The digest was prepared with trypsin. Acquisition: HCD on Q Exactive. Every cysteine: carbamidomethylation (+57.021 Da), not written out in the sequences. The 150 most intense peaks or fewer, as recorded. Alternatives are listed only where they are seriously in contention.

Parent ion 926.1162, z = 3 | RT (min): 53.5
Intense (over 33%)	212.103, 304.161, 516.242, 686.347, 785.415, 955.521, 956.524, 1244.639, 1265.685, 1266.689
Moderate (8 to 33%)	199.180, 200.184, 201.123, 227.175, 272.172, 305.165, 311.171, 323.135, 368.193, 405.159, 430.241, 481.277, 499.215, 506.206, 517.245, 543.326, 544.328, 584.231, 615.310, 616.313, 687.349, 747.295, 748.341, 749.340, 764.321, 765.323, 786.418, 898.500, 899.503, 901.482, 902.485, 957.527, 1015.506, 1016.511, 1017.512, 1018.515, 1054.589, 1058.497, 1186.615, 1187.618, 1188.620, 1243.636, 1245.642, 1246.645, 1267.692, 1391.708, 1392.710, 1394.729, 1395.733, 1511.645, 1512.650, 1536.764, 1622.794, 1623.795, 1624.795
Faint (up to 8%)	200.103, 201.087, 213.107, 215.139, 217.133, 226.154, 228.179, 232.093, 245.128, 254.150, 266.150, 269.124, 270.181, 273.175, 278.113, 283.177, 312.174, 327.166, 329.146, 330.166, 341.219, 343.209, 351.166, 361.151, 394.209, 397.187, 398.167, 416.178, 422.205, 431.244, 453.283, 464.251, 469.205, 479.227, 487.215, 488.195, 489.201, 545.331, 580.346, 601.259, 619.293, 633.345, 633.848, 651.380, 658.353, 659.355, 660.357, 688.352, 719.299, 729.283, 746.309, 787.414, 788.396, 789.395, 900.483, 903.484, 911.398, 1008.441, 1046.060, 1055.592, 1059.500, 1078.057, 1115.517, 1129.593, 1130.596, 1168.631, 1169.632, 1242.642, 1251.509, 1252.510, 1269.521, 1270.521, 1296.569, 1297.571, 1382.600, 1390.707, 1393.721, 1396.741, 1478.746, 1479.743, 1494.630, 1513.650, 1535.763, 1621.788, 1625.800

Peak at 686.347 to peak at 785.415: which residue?
The match is valine (V): gap 99.068, residue mass 99.068.

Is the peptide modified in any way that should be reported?
None to report.

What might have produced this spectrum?
  AGAESANYPFCTIEPNVGIVAVPDER - 0.99

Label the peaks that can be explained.
304.161 -> y2, 516.242 -> y4, 615.310 -> y5, 686.347 -> y6, 785.415 -> y7, 898.500 -> y8, 955.521 -> y9, 1054.589 -> y10, 1168.631 -> y11, 1265.685 -> y12, 633.345 -> y12(2+), 1394.729 -> y13, 200.103 -> b3, 329.146 -> b4, 416.178 -> b5, 487.215 -> b6, 601.259 -> b7, 764.321 -> b8, 1008.441 -> b10, 1269.521 -> b12, 1382.600 -> b13, 1511.645 -> b14, 499.215 -> y4-NH3, 398.167 -> b5-H2O, 469.205 -> b6-H2O, 584.231 -> b7-NH3, 746.309 -> b8-H2O, 747.295 -> b8-NH3, 1251.509 -> b12-H2O, 1494.630 -> b14-NH3, 201.087 -> int. AE, 212.103 -> int. PN, 215.139 -> int. TI, 217.133 -> int. PF-CO, 245.128 -> int. PF, 270.181 -> int. VGI, 278.113 -> int. NY, 311.171 -> int. PNV, 341.219 -> int. GIVA, 368.193 -> int. PNVG, 405.159 -> int. PFC, 481.277 -> int. PNVGI, 506.206 -> int. PFCT, 580.346 -> int. PNVGIV, 619.293 -> int. PFCTI, 213.107 -> int. PN+i, 305.165 -> y2+i, 312.174 -> int. PNV+i, 517.245 -> y4+i, 616.313 -> y5+i, 633.848 -> y12(2+)+i, 687.349 -> y6+i, 688.352 -> y6+2i, 765.323 -> b8+i, 786.418 -> y7+i, 787.414 -> y7+2i, 899.503 -> y8+i, 956.524 -> y9+i, 957.527 -> y9+2i, 1055.592 -> y10+i, 1169.632 -> y11+i, 1252.510 -> b12-H2O+i, 1266.689 -> y12+i, 1267.692 -> y12+2i, 1270.521 -> b12+i, 1395.733 -> y13+i, 1396.741 -> y13+2i, 1512.650 -> b14+i, 1513.650 -> b14+2i

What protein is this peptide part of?
Ribosome-binding ATPase YchF (ychF, A3DDT2, Acetivibrio thermocellus), residues 23 to 48.

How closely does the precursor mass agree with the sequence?
We calculate m/z 926.1131, so the error is +3.4 ppm.

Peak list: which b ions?
b3, b4, b5, b6, b7, b8, b10, b12, b13 and b14.

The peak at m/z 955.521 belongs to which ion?
That peak, m/z 955.521, is y9: the last 9 residues (GIVAVPDER), charge 1+.